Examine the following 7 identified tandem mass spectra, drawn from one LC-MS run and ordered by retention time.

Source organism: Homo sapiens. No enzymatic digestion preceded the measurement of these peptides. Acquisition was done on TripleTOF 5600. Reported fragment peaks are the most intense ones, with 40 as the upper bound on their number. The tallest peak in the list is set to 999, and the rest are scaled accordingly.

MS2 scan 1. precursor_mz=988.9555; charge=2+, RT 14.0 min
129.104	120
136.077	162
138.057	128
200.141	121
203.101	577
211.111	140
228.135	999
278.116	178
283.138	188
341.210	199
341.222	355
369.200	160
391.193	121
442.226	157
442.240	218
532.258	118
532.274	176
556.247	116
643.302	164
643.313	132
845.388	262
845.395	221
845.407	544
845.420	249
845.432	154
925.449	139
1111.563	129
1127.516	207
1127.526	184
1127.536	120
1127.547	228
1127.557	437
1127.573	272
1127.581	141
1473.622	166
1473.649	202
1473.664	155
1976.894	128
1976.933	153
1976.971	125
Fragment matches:
  136.077 imm. Y
  200.141 a2
  203.101 y2
  211.111 b2-17
  228.135 b2
  341.222 b3
  532.274 y5
  643.302 y6-18
  845.395 y8
  1127.536 y11
  1473.622 y14
Proposed peptide: INIYNCEPANPSEKNSPS
Conf.: good, 90%
Alternatives: none close

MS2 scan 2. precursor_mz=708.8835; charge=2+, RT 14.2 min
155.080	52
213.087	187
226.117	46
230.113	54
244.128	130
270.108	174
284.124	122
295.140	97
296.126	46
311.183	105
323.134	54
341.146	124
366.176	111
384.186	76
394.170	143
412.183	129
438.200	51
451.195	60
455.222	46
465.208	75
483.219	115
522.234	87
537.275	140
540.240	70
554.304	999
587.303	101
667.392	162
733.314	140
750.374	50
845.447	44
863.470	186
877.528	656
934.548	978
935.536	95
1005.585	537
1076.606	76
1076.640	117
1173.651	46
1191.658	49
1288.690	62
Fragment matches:
  155.080 GP internal
  213.087 PD internal
  226.117 b3
  244.128 y2
  270.108 GPD internal
  284.124 PDA internal
  311.183 PGR internal
  323.134 b4-18
  341.146 b4
  384.186 a5
  394.170 b5-18
  412.183 b5
  455.222 a6
  465.208 b6-18
  483.219 b6
  522.234 b7-18
  537.275 y5-17
  540.240 b7
  554.304 y5
  667.392 y6
  750.374 b9
  845.447 b10-18
  863.470 b10
  877.528 y8
  934.548 y9
  1005.585 y10
  1076.606 y11
  1173.651 b13
  1191.658 y12
  1288.690 y13
Proposed peptide: AGPDAAGPLLPGRPQ
Conf.: firm, 99%
Alternatives: none close

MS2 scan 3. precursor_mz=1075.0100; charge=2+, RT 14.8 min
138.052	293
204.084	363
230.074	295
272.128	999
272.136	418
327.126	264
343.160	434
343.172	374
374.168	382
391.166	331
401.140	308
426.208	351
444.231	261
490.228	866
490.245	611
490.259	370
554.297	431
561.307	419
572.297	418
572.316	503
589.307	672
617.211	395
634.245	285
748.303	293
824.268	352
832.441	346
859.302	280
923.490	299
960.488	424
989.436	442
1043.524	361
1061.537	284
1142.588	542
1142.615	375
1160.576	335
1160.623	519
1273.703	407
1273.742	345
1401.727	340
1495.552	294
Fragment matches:
  230.074 y2-17
  272.128 b3
  343.160 b4
  401.140 y4-17
  490.228 b5
  561.307 a6
  572.297 b11-17^2
  589.307 b6
  617.211 y6-17
  634.245 y6
  748.303 y7
  832.441 b8
  859.302 y8-17
  960.488 b9
  989.436 y9
  1043.524 b10-18
  1061.537 b10
  1142.588 b11-18
  1160.576 b11
  1273.703 b12
  1401.727 b13
Proposed peptide: GDVAFVKDQTVIQNTDGNNN
Conf.: firm, 99%
Alternatives: none close

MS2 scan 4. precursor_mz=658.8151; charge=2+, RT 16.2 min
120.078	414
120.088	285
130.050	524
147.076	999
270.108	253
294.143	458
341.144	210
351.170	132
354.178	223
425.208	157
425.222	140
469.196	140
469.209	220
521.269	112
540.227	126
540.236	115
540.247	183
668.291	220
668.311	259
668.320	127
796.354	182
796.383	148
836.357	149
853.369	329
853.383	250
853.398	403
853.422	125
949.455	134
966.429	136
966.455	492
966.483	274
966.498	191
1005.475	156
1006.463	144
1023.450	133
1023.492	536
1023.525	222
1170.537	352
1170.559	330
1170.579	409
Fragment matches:
  120.078 imm. F
  130.050 y1-17
  147.076 y1
  270.108 b3
  294.143 y2
  341.144 b4
  351.170 y3
  354.178 PGAQ internal
  469.209 b5
  521.269 y5
  540.236 b6
  668.291 b7
  796.354 b8
  836.357 b9-17
  853.383 b9
  949.455 b10-17
  966.455 b10
  1005.475 b11-18
  1006.463 b11-17
  1023.492 b11
  1170.559 b12
Proposed peptide: DPGAQAQQGLGFQ
Conf.: firm, 99%
Alternatives: none close

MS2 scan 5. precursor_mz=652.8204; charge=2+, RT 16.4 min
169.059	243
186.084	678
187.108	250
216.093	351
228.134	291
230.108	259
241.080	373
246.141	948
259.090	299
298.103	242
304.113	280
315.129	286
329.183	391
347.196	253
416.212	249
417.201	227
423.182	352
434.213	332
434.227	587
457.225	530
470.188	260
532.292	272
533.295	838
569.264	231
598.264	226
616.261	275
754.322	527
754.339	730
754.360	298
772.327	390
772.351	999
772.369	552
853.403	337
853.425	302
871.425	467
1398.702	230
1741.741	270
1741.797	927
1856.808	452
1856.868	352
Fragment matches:
  169.059 b2-17
  186.084 b2
  187.108 VS internal
  228.134 y2-18
  246.141 y2
  298.103 b3-17
  315.129 b3
  329.183 y3-18
  347.196 y3
  416.212 y4-18
  417.201 y4-17
  434.227 y4
  533.295 y5
  616.261 b6
  754.339 b8-18
  772.351 b8
  853.403 b9-18
  871.425 b9
Proposed peptide: GQEETAGVVSTNL
Conf.: firm, 99%
Alternatives: none close

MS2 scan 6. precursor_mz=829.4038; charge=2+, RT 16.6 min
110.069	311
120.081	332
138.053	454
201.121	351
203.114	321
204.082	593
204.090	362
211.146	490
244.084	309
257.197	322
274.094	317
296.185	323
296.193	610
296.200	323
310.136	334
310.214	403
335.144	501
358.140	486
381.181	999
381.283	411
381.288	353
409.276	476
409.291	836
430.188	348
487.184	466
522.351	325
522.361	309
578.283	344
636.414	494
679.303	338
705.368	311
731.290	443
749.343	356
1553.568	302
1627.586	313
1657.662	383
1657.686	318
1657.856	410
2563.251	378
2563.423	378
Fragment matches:
  211.146 b2
  310.214 b3
  358.140 y3-18
  381.288 a4
  409.276 b4
  487.184 y4-18
  522.361 b5
  636.414 b6
Proposed peptide: LPVVINGGATSSGEQDN
Conf.: good, 90%
Alternatives: none close

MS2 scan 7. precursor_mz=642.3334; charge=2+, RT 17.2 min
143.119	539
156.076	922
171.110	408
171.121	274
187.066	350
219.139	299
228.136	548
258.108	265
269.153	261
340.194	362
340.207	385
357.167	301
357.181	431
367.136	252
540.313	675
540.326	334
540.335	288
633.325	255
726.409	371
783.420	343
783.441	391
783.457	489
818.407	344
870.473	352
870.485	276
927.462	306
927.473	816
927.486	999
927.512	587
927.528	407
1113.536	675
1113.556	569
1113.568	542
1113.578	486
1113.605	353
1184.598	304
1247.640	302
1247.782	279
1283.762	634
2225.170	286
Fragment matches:
  143.119 a2
  156.076 y1
  171.110 b2
  228.136 b3
  258.108 AGE internal
  340.194 y3
  357.181 b4
  540.313 y5
  633.325 precursor-18^2
  726.409 y7
  783.441 y8
  870.473 y9
  927.486 y10
  1113.556 y12
  1184.598 y13
Proposed peptide: VAGEGSGSVSLALH
Conf.: firm, 99%
Alternatives: none close